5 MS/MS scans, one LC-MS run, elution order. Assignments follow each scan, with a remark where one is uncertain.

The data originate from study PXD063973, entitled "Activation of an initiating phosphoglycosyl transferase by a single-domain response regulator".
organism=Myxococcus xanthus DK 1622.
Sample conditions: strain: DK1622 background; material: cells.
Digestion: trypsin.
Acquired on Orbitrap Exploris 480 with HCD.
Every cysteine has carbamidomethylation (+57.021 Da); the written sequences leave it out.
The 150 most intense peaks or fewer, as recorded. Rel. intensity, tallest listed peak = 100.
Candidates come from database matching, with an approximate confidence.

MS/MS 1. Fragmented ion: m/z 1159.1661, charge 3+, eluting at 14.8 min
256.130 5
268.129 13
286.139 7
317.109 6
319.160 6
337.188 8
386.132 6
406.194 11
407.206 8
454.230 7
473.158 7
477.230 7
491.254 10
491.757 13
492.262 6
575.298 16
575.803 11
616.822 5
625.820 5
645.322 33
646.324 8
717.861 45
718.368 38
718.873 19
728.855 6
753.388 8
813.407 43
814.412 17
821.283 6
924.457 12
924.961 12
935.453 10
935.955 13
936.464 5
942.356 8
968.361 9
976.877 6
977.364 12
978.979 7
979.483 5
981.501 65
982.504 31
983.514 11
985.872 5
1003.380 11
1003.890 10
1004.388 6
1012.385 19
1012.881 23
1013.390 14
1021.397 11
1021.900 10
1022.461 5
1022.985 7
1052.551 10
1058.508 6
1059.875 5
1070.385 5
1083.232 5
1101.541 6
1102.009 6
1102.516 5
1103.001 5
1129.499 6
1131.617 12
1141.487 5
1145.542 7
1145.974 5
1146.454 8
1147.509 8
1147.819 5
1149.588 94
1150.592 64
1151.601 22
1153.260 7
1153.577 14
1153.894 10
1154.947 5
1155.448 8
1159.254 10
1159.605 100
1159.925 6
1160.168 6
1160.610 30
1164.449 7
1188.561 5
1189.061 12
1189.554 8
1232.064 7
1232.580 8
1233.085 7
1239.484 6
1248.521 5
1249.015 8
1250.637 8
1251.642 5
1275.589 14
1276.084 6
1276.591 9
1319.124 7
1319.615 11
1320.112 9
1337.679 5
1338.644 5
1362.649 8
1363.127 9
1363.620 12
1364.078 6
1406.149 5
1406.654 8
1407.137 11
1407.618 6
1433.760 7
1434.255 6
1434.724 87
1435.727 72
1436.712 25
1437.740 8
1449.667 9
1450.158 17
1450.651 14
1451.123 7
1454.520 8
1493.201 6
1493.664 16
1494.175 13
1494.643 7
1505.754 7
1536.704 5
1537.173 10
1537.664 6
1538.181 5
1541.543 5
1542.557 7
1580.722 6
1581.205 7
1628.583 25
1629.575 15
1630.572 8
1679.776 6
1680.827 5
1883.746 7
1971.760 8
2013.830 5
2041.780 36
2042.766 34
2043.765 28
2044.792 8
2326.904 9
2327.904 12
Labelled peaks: nothing assigned
Proposed peptide: none found
Observed mass: 3474.476 Da

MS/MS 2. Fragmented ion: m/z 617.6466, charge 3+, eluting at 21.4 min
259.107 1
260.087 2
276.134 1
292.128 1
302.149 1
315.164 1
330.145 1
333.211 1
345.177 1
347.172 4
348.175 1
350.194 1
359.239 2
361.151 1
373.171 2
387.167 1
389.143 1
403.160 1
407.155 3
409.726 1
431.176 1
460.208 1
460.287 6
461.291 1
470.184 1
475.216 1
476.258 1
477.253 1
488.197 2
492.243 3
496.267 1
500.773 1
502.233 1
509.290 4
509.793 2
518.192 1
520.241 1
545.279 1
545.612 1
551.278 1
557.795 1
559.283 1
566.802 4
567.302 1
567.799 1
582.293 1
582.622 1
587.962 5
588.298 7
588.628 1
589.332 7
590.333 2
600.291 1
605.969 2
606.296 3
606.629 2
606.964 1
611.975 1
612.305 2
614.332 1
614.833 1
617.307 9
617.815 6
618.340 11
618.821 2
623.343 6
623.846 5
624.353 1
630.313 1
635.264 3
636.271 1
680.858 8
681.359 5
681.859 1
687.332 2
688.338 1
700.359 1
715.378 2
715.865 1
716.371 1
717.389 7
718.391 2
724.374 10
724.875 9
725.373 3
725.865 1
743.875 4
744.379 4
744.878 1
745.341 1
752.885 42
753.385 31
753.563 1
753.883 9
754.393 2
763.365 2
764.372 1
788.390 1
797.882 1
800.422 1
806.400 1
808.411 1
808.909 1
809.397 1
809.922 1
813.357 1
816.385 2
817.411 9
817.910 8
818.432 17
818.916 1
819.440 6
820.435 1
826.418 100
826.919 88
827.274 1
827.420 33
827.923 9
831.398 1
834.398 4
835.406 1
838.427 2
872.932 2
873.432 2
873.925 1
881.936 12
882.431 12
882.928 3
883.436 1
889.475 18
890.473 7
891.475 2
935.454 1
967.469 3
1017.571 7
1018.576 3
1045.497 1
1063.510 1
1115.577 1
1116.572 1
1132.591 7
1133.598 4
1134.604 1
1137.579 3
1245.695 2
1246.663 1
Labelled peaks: 826.418: y15 2+ | 826.919: y15 2+ iso1 | 752.885: y14 2+ | 827.420: y15 2+ iso2 | 753.385: y14 2+ iso1 | 889.475: y8 | 818.432: y7 | 881.936: y16-NH3 2+ | 882.431: y16-NH3 2+ iso1 | 724.374: y13 2+ | 827.923: y15 2+ iso3 | 724.875: y13 2+ iso1 | 753.883: y14 2+ iso2 | 817.411: y15-H2O 2+ | 817.910: y15-H2O 2+ iso1 | 680.858: y12 2+ | 1132.591: y10 | 890.473: y8 iso1 | 589.332: y5 | 1017.571: y9 | 717.389: y6 | 819.440: y7 iso1 | 460.287: y4 | 623.343: y11 2+ | 681.359: y12 2+ iso1 | 623.846: y11 2+ iso1 | 509.290: y9 2+ | 744.379: y14-H2O 2+ iso1 | 743.875: y14-H2O 2+ | 1133.598: y10 iso1 | 566.802: y10 2+ | 347.172: b3 | 407.155: FGSD internal | 882.928: y16-NH3 2+ iso2 | 1018.576: y9 iso1 | 725.373: y13 2+ iso2 | 509.793: y9 2+ iso1 | 718.391: y6 iso1 | 590.333: y5 iso1 | 373.171: GSDL internal | 359.239: y3 | 612.305: precursor-NH3 3+ iso1 | 260.087: GSD internal | 891.475: y8 iso2 | 744.878: y14-H2O 2+ iso2 | 567.302: y10 2+ iso1 | 883.436: y16-NH3 2+ iso3 | 611.975: precursor-NH3 3+ | 431.176: SDLD internal | 567.799: y10 2+ iso2 | 681.859: y12 2+ iso2 | 292.128: FGS internal | 715.865: y13-NH3 2+ | 387.167: b4-NH3 | 624.353: y11 2+ iso2 | 551.278: y15 3+ | 348.175: b3 iso1 | 1134.604: y10 iso2 | 461.291: y4 iso1 | 330.145: b3-NH3 | 716.371: y13-NH3 2+ iso1 | 700.359: y6-NH3 | 350.194: y6-H2O 2+ | 1115.577: y10-NH3 | 500.773: y9-NH3 2+ | 557.795: y10-H2O 2+ | 800.422: y7-H2O | 1116.572: y10-NH3 iso1 | 409.726: y7 2+ | 276.134: QF internal | 315.164: DKA internal
Proposed peptide: AQFGSDLDKATQETLAR
Assignment confidence: almost certain
Explained intensity: 82% | Species: Myxococcus xanthus | Observed mass: 1849.918 Da

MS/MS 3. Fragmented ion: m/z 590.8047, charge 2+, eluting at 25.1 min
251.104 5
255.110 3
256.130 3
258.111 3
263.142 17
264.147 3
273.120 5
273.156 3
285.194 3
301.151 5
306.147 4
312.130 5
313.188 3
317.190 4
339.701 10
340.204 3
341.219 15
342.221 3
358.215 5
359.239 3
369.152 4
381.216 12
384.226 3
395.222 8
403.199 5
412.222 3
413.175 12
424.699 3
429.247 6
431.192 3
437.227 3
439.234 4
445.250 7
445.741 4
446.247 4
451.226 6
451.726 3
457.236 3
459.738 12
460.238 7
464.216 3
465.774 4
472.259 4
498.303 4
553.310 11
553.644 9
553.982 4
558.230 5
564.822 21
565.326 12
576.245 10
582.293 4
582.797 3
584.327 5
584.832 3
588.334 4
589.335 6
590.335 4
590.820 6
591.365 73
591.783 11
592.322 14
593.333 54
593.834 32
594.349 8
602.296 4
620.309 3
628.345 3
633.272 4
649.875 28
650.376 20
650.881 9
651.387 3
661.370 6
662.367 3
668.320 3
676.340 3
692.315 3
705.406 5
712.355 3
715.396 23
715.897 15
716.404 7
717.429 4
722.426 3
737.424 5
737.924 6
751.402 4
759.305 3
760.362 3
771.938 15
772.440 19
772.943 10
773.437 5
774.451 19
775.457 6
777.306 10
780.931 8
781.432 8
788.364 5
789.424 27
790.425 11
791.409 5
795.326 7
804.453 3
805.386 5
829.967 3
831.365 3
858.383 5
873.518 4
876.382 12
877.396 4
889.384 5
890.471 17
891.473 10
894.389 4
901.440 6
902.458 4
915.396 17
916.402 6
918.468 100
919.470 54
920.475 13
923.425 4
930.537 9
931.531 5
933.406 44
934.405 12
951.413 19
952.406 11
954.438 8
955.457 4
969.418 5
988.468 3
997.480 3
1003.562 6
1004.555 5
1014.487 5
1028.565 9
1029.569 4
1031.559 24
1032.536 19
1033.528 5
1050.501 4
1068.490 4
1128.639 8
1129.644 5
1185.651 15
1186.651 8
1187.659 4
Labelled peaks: 918.468: b7 | 919.470: b7 iso1 | 789.424: b6 | 1031.559: b8 | 890.471: a7 | 263.142: y2 | 920.475: b7 iso2 | 459.738: b7 2+ | 790.425: b6 iso1 | 891.473: a7 iso1 | 395.222: b6 2+ | 954.438: y7 | 460.238: b7 2+ iso1 | 901.440: b7-NH3 | 1003.562: a8 | 451.226: b7-NH3 2+ | 661.370: b5 | 498.303: b4 | 1050.501: y8-NH3 | 582.293: precursor-NH3 2+ | 582.797: precursor-NH3 2+ iso1 | 264.147: y2 iso1 | 451.726: b7-NH3 2+ iso1
Proposed peptide: LLRDYQELM
Assignment confidence: almost certain
Explained intensity: 26% | Observed mass: 1179.595 Da

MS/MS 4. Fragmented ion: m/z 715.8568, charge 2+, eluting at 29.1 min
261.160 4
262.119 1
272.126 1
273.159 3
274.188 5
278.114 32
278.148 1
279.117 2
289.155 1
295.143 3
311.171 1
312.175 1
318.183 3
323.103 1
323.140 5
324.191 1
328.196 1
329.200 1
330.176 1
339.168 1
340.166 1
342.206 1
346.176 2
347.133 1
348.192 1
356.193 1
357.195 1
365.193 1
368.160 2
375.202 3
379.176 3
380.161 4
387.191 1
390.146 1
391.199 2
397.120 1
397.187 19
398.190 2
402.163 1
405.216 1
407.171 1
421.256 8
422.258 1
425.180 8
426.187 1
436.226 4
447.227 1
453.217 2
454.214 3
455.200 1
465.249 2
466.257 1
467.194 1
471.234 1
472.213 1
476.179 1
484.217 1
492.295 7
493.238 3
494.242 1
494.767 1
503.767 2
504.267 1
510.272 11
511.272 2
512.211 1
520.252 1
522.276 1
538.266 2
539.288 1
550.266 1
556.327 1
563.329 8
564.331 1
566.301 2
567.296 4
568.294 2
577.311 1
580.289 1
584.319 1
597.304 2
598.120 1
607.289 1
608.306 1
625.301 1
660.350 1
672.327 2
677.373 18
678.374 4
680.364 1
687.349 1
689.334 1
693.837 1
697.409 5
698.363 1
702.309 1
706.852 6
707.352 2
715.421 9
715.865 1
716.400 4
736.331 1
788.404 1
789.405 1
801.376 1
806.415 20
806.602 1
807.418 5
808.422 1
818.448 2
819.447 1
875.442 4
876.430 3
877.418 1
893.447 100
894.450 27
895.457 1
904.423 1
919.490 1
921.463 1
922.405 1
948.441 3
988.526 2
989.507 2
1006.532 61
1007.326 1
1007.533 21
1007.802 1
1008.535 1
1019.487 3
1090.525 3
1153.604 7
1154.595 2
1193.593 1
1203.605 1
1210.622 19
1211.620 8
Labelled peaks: 893.447: y8 | 1006.532: y9 | 278.114: b3 | 894.450: y8 iso1 | 1007.533: y9 iso1 | 806.415: y7 | 397.187: a4 | 1210.622: y11 | 677.373: y6 | 510.272: a5 | 421.256: y3 | 1211.620: y11 iso1 | 425.180: b4 | 563.329: y5 | 492.295: y4 | 1153.604: y10 | 706.852: precursor-H2O 2+ | 807.418: y7 iso1 | 274.188: y2 | 875.442: y8-H2O | 678.374: y6 iso1 | 261.160: FL internal | 318.183: GFL internal | 707.352: precursor-H2O 2+ iso1 | 279.117: b3 iso1 | 597.304: y11-NH3 2+ | 988.526: y9-H2O | 398.190: a4 iso1 | 503.767: y9 2+ | 538.266: b5 | 368.160: YGF internal | 989.507: y9-NH3 | 511.272: a5 iso1 | 607.289: b6-H2O | 895.457: y8 iso2 | 1008.535: y9 iso2 | 625.301: b6 | 520.252: b5-H2O | 407.171: b4-H2O | 426.187: b4 iso1 | 660.350: y6-NH3 | 447.227: y8 2+ | 348.192: FLS internal | 736.331: b7-H2O | 494.767: y9-H2O 2+ | 1193.593: y11-NH3 | 422.258: y3 iso1 | 405.216: GFLS internal | 788.404: y7-H2O | 789.405: y7-H2O iso1 | 564.331: y5 iso1 | 504.267: y9 2+ iso1 | 402.163: SENA internal | 687.349: y12 2+ | 808.422: y7 iso2
Proposed peptide: GYGFLSENAAFVR
Assignment confidence: almost certain
Explained intensity: 78% | Species: Myxococcus xanthus | Observed mass: 1429.699 Da

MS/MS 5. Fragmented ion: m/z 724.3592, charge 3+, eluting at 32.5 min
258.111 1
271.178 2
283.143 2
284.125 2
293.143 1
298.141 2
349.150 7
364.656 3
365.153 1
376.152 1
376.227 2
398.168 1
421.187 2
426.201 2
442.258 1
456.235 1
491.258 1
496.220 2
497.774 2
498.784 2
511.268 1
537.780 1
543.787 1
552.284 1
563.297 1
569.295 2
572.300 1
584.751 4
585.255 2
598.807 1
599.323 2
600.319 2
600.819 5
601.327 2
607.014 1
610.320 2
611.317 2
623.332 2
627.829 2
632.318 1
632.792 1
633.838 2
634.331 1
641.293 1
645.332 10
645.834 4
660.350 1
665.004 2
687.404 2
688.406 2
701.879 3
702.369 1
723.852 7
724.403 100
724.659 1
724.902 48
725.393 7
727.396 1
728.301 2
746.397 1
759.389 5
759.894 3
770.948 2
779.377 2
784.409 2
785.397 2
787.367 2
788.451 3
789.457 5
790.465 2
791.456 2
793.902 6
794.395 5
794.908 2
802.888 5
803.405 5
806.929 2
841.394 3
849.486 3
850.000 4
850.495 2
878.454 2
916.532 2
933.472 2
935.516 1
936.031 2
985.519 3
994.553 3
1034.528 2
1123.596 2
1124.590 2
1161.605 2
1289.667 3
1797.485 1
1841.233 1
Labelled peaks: 645.332: b12 2+ | 793.902: b15-H2O 2+ | 802.888: b15 2+ | 759.389: b14 2+ | 645.834: b12 2+ iso1 | 701.879: b13 2+ | 1289.667: b12 | 759.894: b14 2+ iso1 | 1161.605: b11 | 284.125: PAD internal | 610.320: b6 | 878.454: y17-H2O 2+ | 283.143: b3 | 398.168: b4 | 572.300: b11-H2O 2+
Proposed peptide: NPADLVIDHSVQIDSFATSAA
Assignment confidence: more likely than not
Observed mass: 2170.056 Da